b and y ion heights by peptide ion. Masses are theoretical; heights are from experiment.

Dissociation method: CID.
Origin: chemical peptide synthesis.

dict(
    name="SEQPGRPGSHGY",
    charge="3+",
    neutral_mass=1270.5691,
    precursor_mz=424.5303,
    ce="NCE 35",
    mzs=[217.082,239.103,309.138,328.162,345.140,405.199,415.699,464.225,520.215,528.255,545.755,592.776,617.268],
    intensities=[28,1,4,4,14,1,3,100,23,47,2,1,5],
    ann=["b2","y2","y6^2","b6^2","b3","b8^2","y8^2","y9^2","y5","y10^2","b11^2","y11^2","y6"]
)

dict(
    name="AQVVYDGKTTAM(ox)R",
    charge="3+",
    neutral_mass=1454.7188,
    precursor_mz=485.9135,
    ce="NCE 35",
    mzs=[200.103,299.171,362.195,390.705,398.240,448.219,529.750,561.303,579.285,595.287,628.819,676.330],
    intensities=[19,9,2,10,3,5,11,2,44,1,100,2],
    ann=["b2","b3","y6^2","y7^2","b4","y8^2","y9^2","b5","y10^2","y5","y11^2","b6"]
)

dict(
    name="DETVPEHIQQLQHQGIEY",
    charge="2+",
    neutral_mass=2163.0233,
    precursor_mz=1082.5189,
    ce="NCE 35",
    mzs=[346.124,445.193,609.288,746.347,747.378,778.379,808.347,811.900,842.408,860.426,870.919,874.405,909.960,921.431,927.461,960.484,987.489,991.982,1025.005,1049.490,1115.548,1177.548,1243.607,1290.632,1356.691,1418.691,1493.750,1555.750,1622.792,1683.808,1719.845],
    intensities=[3,1,7,25,13,5,7,1,29,100,24,5,12,13,48,9,11,73,24,12,5,11,9,16,11,25,10,14,2,2,34],
    ann=["b3","b4","y5","y6","y12^2","b13^2","b7","y13^2","b14^2","y14^2","b15^2","y7","y15^2","b8","b16^2","y16^2","y8","b17^2","y17^2","b9","y9","b10","y10","b11","y11","b12","y12","b13","y13","b14","y14"]
)

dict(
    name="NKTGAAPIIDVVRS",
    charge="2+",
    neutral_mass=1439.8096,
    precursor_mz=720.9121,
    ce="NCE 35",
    mzs=[243.145,262.151,344.193,361.219,401.214,449.771,460.288,472.251,485.290,491.272,540.806,543.289,575.315,590.340,599.843,640.341,663.891,668.391,688.399,753.425,801.483,866.509,898.536,969.573,981.536,1040.610,1080.605,1097.631,1179.673,1198.679],
    intensities=[10,1,8,2,2,1,20,7,1,3,4,25,9,2,3,4,21,20,9,3,1,6,100,34,12,11,2,57,3,65],
    ann=["b2","y2","b3","y3","b4","y8^2","y4","b5","y9^2","b10^2","b11^2","b6","y5","b12^2","y12^2","b7","y13^2","b13^2","y6","b8","y7","b9","y8","y9","b10","y10","b11","y11","b12","y12"]
)

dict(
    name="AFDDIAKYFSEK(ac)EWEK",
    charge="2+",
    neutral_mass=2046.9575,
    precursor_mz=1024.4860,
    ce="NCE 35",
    mzs=[334.140,449.167,462.235,462.727,562.251,562.767,591.277,633.288,708.346,743.864,761.383,793.872,800.406,857.920,886.912,890.425,915.433,924.446,951.433,977.457,988.967,1071.515,1124.526,1158.547,1287.589,1415.684,1457.695,1486.721,1586.737,1599.805,1772.817,1901.859],
    intensities=[2,8,10,2,8,2,9,12,4,4,23,2,7,16,5,10,6,24,3,39,3,15,60,2,100,35,6,29,16,2,7,5],
    ann=["b3","b4","y3","b8^2","b5","y8^2","y4","b6","y10^2","y11^2","y5","b13^2","y12^2","y13^2","b14^2","y6","y14^2","b8","b15^2","y7","y15^2","b9","y8","b10","y9","y10","b12","y11","b13","y12","b14","b15"]
)

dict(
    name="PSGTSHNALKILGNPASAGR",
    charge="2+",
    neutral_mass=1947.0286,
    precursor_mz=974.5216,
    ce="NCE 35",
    mzs=[390.210,430.193,461.247,497.259,553.801,558.299,567.252,598.859,634.378,638.854,672.342,681.295,691.399,695.875,729.364,752.332,759.929,803.445,823.436,842.448,853.968,865.416,882.479,887.466,925.995,955.532,993.511,1083.627,1106.595,1196.711,1219.679,1267.748,1276.701,1381.791,1390.744,1487.797,1518.850,1558.834,1645.866,1773.924],
    intensities=[10,5,5,5,2,43,18,5,5,5,18,20,5,10,83,40,20,10,8,100,12,48,40,12,18,95,20,65,12,35,35,38,10,38,30,5,8,5,5,5],
    ann=["y4","b5","y5","b10^2","b11^2","y6","b6","y12^2","y13^2","b13^2","y7","b7","y14^2","b14^2","y8","b8","y15^2","y16^2","b17^2","y9","y17^2","b9","y18^2","b19^2","y19^2","y10","b10","y11","b11","y12","b12","y13","b13","y14","b14","b15","y15","b16","b17","b19"]
)

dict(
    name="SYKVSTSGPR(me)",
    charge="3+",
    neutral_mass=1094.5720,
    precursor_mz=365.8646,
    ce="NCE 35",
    mzs=[143.597,172.108,189.135,215.624,251.103,266.148,283.153,286.187,309.664,333.676,343.209,359.198,377.193,379.198,405.703,423.246,430.241,454.230,478.266,504.777,531.289,565.298,666.346],
    intensities=[3,1,3,9,14,4,1,8,2,11,16,59,2,2,9,100,19,3,2,16,3,3,3],
    ann=["y2^2","y3^2","y1","y4^2","b2","y5^2","b5^2","y2","y6^2","b6^2","y3","y7^2","b7^2","b3","b8^2","y8^2","y4","b9^2","b4","y9^2","y5","b5","b6"]
)

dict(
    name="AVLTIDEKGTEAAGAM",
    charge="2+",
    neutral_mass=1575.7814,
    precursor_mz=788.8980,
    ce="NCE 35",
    mzs=[278.117,284.197,349.154,385.245,420.191,435.750,482.724,498.329,514.785,540.237,549.234,579.306,596.779,613.356,614.825,647.303,650.281,678.854,703.845,707.303,714.372,742.398,753.379,835.398,870.493,927.515,964.440,1028.562,1079.467,1157.605,1192.551,1228.642,1293.599,1299.679,1356.701,1406.683],
    intensities=[4,6,7,5,6,4,1,11,3,4,9,4,2,10,7,7,31,76,12,18,100,8,11,10,20,3,10,13,23,20,9,22,8,28,5,1],
    ann=["y3","b3","y4","b4","y5","b8^2","y10^2","b5","b10^2","y11^2","y6","b11^2","y12^2","b6","b12^2","y13^2","y7","b14^2","y14^2","y8","b15^2","b7","y15^2","y9","b8","b9","y10","b10","y11","b11","y12","b12","y13","b13","b14","y14"]
)

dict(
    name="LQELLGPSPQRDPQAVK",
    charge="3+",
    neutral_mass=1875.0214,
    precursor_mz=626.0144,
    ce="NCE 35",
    mzs=[242.150,371.193,484.277,519.788,542.330,563.304,597.361,610.343,611.831,640.341,654.382,667.857,696.883,753.425,817.947,865.465,881.976,1219.679],
    intensities=[9,7,6,2,9,2,11,2,18,54,4,5,28,22,100,1,3,2],
    ann=["b2","b3","b4","y9^2","y5","y10^2","b5","b11^2","y11^2","y12^2","b6","b12^2","y13^2","y14^2","y15^2","b16^2","y16^2","b11"]
)

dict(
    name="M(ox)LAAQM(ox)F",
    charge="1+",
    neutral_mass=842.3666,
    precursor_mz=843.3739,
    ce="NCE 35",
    mzs=[261.127,313.122,332.164,403.201,441.180,512.217,531.260,583.254,678.295,696.339],
    intensities=[9,40,17,17,46,64,62,74,100,15],
    ann=["b2","y2","b3","b4","y3","y4","b5","y5","b6","y6"]
)